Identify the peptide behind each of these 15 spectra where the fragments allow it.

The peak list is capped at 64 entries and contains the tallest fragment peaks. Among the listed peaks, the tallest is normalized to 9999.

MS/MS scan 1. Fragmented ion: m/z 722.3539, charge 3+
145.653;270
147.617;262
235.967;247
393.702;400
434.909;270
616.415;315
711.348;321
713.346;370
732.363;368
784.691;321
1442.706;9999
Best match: no reliable match

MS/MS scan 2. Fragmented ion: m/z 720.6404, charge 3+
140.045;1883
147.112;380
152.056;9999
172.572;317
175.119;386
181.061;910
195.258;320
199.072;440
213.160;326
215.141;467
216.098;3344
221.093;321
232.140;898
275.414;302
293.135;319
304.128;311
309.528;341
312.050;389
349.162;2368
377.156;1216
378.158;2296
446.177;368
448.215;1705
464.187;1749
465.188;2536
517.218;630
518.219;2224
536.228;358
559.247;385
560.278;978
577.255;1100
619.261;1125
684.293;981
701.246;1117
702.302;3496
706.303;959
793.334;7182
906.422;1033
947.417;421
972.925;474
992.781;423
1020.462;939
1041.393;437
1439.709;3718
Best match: SQFDAQPENVNISEESEGR with an aluminium ion in place of three protons (+23.958 Da) (unlocalised)
Confidence: highly likely
Annotated peaks:
793.334,y7
216.098,b2
448.215,y4
701.246,b6
577.255,y5
906.422,y8
560.278,y10^2+
706.303,y6
1020.462,y9
232.140,y2
972.925,y17^2+
199.072,b2-NH3
1041.393,b9
175.119,y1
559.247,y5-H2O

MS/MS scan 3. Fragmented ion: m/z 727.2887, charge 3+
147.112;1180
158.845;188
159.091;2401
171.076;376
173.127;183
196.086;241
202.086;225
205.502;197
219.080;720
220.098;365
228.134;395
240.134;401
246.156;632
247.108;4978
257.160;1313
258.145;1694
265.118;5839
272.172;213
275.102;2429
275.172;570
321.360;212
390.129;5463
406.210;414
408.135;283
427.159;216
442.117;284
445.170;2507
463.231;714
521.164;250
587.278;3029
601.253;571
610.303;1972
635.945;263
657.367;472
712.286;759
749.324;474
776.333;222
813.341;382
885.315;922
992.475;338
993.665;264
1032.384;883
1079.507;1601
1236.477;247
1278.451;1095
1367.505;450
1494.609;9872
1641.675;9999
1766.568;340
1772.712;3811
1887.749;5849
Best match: EYDMFAEH(cam)TC(cam)NDFGMQK
Confidence: about even
Other possibilities: EYDMFAE(cam)HTC(cam)NDFGMQK, less likely; EYDMFAEHTC(cam)ND(cam)FGMQK, less likely
Same sequence; the site is what is uncertain.
Annotated peaks, taking the likeliest candidate:
1641.675,y13
1494.609,y12
1887.749,y15
265.118,a2
390.129,b3-H2O
1772.712,y14
275.102,b2-H2O
610.303,y5
258.145,y2-NH3
257.160,y2-H2O
147.112,y1
712.286,y11^2+
463.231,y4
275.172,y2
406.210,y3
408.135,b3
521.164,b4-H2O

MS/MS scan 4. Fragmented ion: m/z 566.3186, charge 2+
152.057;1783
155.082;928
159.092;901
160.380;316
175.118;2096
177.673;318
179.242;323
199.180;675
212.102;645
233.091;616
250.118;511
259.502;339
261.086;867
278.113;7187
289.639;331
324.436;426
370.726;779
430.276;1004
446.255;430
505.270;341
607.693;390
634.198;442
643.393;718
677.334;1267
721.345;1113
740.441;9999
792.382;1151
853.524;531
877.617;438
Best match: YNLPNVAIAR with an M+1 precursor
Confidence: almost certain
Annotated peaks:
740.441,y7
278.113,b2
175.118,y1
430.276,y4
261.086,b2-NH3
370.726,y7^2+
643.393,y6
212.102,int PN
853.524,y8
250.118,a2

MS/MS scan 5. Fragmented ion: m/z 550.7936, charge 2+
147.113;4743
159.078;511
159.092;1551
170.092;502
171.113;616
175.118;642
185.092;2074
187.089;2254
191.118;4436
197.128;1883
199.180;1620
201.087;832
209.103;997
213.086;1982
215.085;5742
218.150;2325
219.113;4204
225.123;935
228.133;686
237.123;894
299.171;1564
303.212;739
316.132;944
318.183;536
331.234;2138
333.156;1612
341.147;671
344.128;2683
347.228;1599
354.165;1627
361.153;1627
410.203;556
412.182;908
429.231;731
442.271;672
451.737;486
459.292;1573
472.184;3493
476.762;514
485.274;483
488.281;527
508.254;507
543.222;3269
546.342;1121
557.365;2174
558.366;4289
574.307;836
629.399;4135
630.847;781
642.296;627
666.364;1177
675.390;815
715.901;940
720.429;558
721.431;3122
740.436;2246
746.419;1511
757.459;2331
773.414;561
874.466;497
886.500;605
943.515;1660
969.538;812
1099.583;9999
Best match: (+26)-MGEQAVQLAK
Confidence: highly likely
Annotated peaks:
215.085,b2
147.113,y1
558.366,y5
629.399,y6
472.184,b4
543.222,b5
344.128,b3
757.459,y7
218.150,y2
187.089,a2
740.436,y7-NH3
331.234,y3
943.515,y9
459.292,y4
299.171,int QAV
316.132,a3
228.133,int VQ
442.271,y4-NH3
642.296,b6
171.113,int AV
886.500,y8

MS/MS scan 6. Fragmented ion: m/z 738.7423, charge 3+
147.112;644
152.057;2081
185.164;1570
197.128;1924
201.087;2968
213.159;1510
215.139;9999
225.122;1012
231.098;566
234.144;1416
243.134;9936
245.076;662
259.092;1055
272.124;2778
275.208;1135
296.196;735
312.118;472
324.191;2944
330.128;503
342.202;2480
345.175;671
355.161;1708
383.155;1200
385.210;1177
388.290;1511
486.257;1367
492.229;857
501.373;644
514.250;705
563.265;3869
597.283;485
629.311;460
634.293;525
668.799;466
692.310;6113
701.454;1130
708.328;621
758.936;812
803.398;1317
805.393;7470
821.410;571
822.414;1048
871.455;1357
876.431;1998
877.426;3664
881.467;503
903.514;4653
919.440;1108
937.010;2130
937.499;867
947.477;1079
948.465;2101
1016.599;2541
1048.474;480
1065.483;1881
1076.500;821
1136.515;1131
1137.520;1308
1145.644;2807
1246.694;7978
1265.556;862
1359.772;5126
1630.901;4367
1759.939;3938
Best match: ELVLEN(deam)GVLTEISDAEILKK
Confidence: highly likely
Annotated peaks:
215.139,a2
243.134,b2
1246.694,y11
1359.772,y12
903.514,y8
1630.901,y15
1759.939,y16
201.087,int AE
324.191,b3-H2O
1145.644,y10
272.124,int N(deam)GV
1016.599,y9
342.202,b3
937.010,y17^2+
185.164,int LV-CO
388.290,y3
213.159,int LV
871.455,y16-H2O^2+
385.210,int N(deam)GVL
275.208,y2
701.454,y6
225.122,b2-H2O
245.076,int EN(deam)
501.373,y4
147.112,y1
231.098,int TE

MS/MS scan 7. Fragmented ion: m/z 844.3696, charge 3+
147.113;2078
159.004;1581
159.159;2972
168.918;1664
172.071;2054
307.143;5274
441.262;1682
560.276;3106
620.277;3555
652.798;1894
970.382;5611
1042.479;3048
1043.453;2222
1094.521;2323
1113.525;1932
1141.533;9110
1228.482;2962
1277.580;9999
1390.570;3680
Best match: GNEYRPPNNVYEQNEYEQC(cam)K
Confidence: highly likely
Annotated peaks:
1141.533,b10
970.382,y7
307.143,y2
1390.570,y10
620.277,b5
1042.479,b9
147.113,y1
172.071,b2
652.798,b11^2+

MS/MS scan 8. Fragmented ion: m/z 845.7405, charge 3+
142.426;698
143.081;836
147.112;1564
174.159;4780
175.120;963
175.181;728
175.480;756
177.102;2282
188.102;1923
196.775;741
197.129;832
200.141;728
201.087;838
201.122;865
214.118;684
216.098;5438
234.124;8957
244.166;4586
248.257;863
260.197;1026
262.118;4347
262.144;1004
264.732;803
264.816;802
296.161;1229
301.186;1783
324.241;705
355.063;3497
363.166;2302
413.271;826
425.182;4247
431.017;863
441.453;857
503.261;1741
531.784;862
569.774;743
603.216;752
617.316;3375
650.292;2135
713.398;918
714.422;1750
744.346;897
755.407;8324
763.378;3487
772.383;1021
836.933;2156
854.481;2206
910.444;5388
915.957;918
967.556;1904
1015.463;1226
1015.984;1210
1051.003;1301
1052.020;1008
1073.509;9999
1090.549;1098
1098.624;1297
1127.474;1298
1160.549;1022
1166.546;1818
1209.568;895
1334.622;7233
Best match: NTFAAAEEMSESADILVPREEPK with an M+1 precursor
Confidence: highly likely
Annotated peaks:
755.407,y6
216.098,b2
244.166,y2
363.166,b3
854.481,y7
188.102,a2
967.556,y8
147.112,y1
1051.003,y19^2+
214.118,int AAA

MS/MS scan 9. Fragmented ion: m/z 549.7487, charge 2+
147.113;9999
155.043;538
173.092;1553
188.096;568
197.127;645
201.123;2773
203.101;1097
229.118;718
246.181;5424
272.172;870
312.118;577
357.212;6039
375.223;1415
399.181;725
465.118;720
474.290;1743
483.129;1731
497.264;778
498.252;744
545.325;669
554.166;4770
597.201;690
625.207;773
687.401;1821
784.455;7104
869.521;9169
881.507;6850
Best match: EAEEAAVEVK plus an aluminium ion in place of three protons (+23.958 Da), site not determined
Confidence: highly likely
Annotated peaks:
147.113,y1
357.212,y3-H2O
246.181,y2
554.166,b5
201.123,int VE-CO
474.290,y4
483.129,b4
375.223,y3
625.207,b6
465.118,b4-H2O
229.118,int VE
545.325,y5

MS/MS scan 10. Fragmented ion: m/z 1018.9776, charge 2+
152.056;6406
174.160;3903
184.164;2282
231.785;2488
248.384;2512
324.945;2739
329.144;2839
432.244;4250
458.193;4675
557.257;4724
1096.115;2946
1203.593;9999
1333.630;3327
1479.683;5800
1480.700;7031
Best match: VEDNVFESQDEAAGLDAVK with an M+1 precursor
Confidence: about even
Annotated peaks:
1203.593,y12
1479.683,y14
557.257,b5
458.193,b4
432.244,y4
329.144,int DNV

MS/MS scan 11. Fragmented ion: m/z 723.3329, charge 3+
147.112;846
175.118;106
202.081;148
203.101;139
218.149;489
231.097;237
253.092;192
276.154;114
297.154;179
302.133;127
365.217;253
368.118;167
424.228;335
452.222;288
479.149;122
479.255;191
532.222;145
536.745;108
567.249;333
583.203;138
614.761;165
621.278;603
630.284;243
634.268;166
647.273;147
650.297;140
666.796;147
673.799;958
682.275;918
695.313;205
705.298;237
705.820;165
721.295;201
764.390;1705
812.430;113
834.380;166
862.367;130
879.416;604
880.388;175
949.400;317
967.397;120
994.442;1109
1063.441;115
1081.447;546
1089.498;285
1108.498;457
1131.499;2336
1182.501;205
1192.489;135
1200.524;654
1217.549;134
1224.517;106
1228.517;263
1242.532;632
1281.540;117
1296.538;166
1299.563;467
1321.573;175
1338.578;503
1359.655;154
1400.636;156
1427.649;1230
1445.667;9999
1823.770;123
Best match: KVDHHQQTDQDLSNDEEK with an M+2 precursor
Confidence: almost certain
Annotated peaks:
1445.667,b12
1427.649,b12-H2O
147.112,y1
1200.524,b10-NH3
949.400,y8
1089.498,b9
721.295,y6
253.092,int DH
634.268,y5
834.380,y7
202.081,int SN
647.273,y11^2+
666.796,b11^2+
203.101,y3^2+
1192.489,y10
1217.549,b10
1823.770,y15
276.154,y2
536.745,b9-NH3^2+

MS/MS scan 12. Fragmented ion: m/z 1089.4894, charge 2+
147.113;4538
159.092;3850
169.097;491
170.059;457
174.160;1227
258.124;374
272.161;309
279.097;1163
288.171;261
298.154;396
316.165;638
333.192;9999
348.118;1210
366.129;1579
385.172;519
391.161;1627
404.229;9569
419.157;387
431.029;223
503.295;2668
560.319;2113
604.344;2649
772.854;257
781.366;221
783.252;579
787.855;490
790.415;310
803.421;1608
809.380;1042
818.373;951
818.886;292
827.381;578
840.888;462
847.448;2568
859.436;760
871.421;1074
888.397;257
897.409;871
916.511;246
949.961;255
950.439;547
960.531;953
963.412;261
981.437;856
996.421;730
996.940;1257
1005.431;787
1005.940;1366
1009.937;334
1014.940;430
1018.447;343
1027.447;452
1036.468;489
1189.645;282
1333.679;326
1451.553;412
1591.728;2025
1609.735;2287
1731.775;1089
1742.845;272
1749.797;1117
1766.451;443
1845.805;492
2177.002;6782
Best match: YDSAPATDGSGTALGWTVAWK with an aluminium ion in place of three protons (+23.958 Da); the site is not settled
Confidence: highly likely
Annotated peaks:
333.192,y2
404.229,y3
147.113,y1
159.092,imm. W
503.295,y4
604.344,y5
847.448,y7
366.129,b3
348.118,b3-H2O
279.097,b2
871.421,y17^2+
960.531,y8
316.165,y2-NH3
950.439,y19^2+
1845.805,b19
169.097,int AP
419.157,b4-H2O
258.124,int AW
1333.679,y13
790.415,y6
272.161,int TVA
1189.645,y11

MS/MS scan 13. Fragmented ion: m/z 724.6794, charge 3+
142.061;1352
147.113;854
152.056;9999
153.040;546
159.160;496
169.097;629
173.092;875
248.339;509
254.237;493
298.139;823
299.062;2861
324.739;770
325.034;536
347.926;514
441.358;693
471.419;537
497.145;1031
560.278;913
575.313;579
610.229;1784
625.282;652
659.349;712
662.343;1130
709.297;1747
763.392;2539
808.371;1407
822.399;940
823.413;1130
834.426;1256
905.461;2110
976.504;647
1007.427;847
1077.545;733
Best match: C(pyrocam)HDTLVVDTATAAATSGEKGGK
Confidence: more likely than not
Annotated peaks:
763.392,y8
905.461,y10
610.229,b5
709.297,b6
808.371,b7
834.426,y9
662.343,y7
497.145,b4
147.113,y1
1077.545,y12
625.282,b12-H2O^2+
976.504,y11
575.313,y6

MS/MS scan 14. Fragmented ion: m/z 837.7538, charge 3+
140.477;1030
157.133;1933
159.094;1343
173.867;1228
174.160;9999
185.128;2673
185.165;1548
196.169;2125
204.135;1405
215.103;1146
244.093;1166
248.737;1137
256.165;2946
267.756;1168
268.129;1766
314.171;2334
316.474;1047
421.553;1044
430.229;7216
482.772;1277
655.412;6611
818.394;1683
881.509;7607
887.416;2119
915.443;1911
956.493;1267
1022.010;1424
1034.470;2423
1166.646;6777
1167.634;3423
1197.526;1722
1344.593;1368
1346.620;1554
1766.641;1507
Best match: KSEDTPTQFYFPSTPEPLALNK with an M+1 precursor
Confidence: highly likely
Annotated peaks:
881.509,y8
1166.646,y11
655.412,y6
1034.470,b9
887.416,b8
1197.526,b10
1344.593,b11
482.772,y9-H2O^2+

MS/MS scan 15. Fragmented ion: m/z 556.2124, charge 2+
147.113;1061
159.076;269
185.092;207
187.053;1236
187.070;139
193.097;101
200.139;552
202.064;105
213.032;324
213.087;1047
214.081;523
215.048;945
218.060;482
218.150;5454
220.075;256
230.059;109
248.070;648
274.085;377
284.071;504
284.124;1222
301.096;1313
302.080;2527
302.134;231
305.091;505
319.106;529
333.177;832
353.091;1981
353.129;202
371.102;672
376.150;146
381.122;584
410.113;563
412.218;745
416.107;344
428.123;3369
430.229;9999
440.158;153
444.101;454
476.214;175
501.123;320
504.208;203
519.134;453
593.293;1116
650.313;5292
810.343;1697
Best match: C(pyrocam)ASC(cam)GYPDAK
Confidence: more likely than not
Annotated peaks:
430.229,y4
218.150,y2
650.313,y6
302.080,b3
810.343,y7
301.096,int ASC(cam)-H2O
187.053,a2
284.124,int PDA
593.293,y5
147.113,y1
213.087,int PD
215.048,b2
333.177,y3
412.218,y4-H2O
248.070,int SC(cam)
381.122,int C(cam)GY
200.139,y2-H2O
319.106,int ASC(cam)
305.091,int SC(cam)G
284.071,b3-H2O
218.060,int C(cam)G
444.101,b4-H2O
519.134,b5
274.085,a3
501.123,b5-H2O
159.076,int AS
220.075,int SC(cam)-CO
185.092,int PD-CO
376.150,int YPD
187.070,int DA
230.059,int SC(cam)-H2O

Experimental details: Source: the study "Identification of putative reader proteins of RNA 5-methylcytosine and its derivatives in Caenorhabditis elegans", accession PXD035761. The sample was obtained from Caenorhabditis elegans. Protein cleavage by trypsin. Measured on Q Exactive. Peaks come from MaxQuant's processed lists, in which most multiply charged fragments are given as 1+.